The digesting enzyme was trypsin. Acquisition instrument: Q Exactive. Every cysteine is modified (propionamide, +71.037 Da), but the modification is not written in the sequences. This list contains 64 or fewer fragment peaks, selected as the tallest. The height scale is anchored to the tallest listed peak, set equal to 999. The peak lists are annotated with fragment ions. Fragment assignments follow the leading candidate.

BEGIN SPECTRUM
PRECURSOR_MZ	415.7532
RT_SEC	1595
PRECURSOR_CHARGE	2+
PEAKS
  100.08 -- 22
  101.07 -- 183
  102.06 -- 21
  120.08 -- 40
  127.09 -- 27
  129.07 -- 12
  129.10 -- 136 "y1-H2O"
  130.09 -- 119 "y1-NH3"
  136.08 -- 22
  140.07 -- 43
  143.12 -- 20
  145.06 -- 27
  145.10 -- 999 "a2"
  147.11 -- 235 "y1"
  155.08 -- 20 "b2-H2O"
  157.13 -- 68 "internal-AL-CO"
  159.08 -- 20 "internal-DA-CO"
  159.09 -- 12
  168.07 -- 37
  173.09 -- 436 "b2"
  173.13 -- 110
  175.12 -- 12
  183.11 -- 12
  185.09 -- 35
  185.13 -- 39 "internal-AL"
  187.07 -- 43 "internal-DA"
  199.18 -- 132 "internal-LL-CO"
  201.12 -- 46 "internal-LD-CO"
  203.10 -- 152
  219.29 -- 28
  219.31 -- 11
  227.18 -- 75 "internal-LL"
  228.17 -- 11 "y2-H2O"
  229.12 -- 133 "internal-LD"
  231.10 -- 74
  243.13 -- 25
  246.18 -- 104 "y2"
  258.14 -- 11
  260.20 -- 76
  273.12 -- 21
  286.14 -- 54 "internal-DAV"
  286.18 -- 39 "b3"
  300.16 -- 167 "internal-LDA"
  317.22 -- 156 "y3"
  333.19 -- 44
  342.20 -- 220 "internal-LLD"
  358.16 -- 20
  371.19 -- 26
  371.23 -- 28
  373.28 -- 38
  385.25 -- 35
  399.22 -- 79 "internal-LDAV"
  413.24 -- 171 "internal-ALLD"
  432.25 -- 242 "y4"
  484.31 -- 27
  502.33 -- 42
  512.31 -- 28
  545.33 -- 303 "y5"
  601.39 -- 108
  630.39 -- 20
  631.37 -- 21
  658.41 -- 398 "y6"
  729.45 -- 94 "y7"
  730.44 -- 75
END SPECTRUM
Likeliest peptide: TALLDAVK
Match probability: 0.50
Alternatives: TALIDAVK 0.50
The I/L forms fit the peaks equally well.
Measured neutral mass: 829.492 Da